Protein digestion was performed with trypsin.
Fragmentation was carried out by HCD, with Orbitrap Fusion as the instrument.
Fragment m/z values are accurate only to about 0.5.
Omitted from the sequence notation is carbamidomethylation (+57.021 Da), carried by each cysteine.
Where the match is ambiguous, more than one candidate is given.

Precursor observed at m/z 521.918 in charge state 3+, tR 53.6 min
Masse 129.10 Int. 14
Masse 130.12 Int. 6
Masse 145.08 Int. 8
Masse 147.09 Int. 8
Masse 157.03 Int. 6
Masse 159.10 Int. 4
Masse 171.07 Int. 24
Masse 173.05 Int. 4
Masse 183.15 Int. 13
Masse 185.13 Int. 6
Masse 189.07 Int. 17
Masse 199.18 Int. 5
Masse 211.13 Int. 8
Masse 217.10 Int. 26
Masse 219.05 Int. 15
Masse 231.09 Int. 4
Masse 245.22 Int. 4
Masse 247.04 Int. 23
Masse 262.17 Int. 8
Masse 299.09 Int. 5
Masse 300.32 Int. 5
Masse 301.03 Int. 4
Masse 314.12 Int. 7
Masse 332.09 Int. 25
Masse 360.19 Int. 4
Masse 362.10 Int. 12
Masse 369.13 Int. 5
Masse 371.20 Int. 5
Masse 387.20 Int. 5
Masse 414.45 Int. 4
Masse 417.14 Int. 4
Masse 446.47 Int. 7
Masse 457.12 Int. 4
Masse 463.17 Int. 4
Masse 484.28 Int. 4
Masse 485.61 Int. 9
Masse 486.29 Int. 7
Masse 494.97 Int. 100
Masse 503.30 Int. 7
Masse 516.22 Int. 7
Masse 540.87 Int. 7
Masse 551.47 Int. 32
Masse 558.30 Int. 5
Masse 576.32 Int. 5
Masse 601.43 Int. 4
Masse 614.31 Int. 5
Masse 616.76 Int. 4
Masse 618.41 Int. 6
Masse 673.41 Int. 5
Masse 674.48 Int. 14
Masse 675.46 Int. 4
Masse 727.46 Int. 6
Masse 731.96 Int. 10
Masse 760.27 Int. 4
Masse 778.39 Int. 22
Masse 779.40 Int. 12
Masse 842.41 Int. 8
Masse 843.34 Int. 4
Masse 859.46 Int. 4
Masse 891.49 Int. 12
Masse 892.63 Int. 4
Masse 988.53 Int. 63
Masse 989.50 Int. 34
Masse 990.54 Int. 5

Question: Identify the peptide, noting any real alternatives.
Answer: TDDMLPICDKLDK
Confidence in the match: very strong

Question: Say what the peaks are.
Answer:
y1-18: 129.10
y1: 147.09
a2: 189.07
b2-18: 199.18
b2: 217.10
y2: 262.17
b3-18: 314.12
b3: 332.09
y7^2: 446.47
b4: 463.17
y8^2: 494.97
y4: 503.30
y9^2: 551.47
b5-18: 558.30
b5: 576.32
y10^2: 616.76
y5: 618.41
b6: 673.41
y11^2: 674.48
y12^2: 731.96
y6: 778.39
y6 iso1: 779.40
y7: 891.49
y7 iso1: 892.63
y8: 988.53
y8 iso1: 989.50

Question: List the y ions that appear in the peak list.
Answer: y1, y2, y4, y5, y6, y7, y8, y9, y10, y11 and y12.